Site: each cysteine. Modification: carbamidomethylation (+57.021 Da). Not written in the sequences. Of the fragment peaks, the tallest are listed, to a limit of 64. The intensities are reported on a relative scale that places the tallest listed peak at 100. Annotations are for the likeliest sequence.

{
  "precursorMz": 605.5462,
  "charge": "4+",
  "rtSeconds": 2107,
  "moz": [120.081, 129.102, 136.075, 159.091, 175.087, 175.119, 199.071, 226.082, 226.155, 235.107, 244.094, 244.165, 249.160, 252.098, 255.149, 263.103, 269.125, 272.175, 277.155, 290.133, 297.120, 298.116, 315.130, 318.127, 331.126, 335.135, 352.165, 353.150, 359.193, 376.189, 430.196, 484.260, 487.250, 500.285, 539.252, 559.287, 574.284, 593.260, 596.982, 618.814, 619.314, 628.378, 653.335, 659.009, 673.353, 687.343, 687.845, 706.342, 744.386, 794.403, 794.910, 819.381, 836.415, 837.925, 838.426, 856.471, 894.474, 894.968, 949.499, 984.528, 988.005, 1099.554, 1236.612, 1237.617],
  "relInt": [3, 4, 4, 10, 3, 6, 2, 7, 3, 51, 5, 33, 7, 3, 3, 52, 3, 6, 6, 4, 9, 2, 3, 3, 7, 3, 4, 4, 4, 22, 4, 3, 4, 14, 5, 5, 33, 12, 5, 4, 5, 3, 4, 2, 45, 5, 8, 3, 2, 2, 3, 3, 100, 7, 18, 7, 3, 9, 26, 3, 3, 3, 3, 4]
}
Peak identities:
175.12 y1 +R
500.29 y4 +PLD
628.38 y5 +K
856.47 y7 +PM
984.53 y8 +Q
1099.55 y9 +D
1236.61 y10 +H
618.81 y10++
687.34 y11++ +H
794.40 y13++ +TI
837.93 y14++ +S
894.47 y15++ +L
244.09 b2 +EN
315.13 b3 +A
484.26 y8-NH3++
226.08 b2-H2O
297.12 b3-H2O
159.09 Imm-W
619.31 y10++ 13C
687.85 y11++ 13C
794.91 y13++ 13C
1237.62 y10 13C
Rank 1: ENAMWLSTIHHDQPMKPLDR
How sure: 0.99
Chemical formula: C105H163N31O31S2
Calculated monoisotopic mass: 2418.1573 Da
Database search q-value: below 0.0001
Protein match: UDP-glucuronosyltransferase (Ugt2b36, Q3UEP4)
Position in protein: 441-460
Protein's organism: Mus musculus
Measured neutral mass: 2418.156 Da
Order taken from the database: E1-N2, M4-W5, T8-I9, P14-M15, P17-D19
Likely co-fragmented peptide: DFIYVSQDPK [z=2] - y2 244.17, b2 263.10, y3 359.19, b3 376.19, y4 487.25, b4 539.25, y5 574.28, y6 673.35, y7 836.42, y8 949.50

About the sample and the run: Origin (species): Mus musculus. The sample: material: liver; extract: carbamyl-lysine peptide immunoenrichment. Digestion of the proteins employed trypsin. Mass spectrometer Orbitrap Fusion Lumos, fragmentation HCD.